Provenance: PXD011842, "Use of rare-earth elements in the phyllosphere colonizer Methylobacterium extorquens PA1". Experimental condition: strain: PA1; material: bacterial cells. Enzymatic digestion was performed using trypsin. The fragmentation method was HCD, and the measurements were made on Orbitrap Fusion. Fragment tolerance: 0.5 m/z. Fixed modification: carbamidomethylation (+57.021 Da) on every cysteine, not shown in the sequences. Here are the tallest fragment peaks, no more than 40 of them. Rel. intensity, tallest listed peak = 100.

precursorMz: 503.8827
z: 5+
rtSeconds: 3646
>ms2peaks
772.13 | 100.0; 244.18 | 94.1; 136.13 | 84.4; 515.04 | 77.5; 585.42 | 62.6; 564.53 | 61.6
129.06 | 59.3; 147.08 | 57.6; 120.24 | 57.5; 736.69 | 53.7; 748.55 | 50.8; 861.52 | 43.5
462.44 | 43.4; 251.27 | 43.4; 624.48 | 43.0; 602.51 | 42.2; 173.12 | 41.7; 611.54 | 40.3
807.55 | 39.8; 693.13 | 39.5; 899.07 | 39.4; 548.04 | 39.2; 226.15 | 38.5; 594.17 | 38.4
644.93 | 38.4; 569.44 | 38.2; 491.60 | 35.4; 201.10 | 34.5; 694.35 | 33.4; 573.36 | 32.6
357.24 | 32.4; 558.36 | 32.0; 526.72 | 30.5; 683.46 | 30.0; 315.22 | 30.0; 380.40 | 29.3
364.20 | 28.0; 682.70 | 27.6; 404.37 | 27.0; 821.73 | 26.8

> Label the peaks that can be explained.
- immonium F, 120.24
- y1-18, 129.06
- immonium Y, 136.13
- y1, 147.08
- y2-18, 226.15
- y2, 244.18
- y3, 357.24
- b3, 364.20
- y13^3+, 462.44
- y14^3+, 491.60
- b5, 564.53
- y5, 585.42
- y17^3+, 602.51
- b17^3+, 611.54
- y12^2+, 624.48
- y13^2+, 693.13
- y14^2+, 736.69
- y15^2+, 772.13
- y16^2+, 821.73

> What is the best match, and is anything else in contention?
{"ILHEAFYVASHGRPGPVVIDLPK": 0.99}

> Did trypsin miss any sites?
Missed cleavages: none.

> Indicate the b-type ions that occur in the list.
b3, b5 and b17.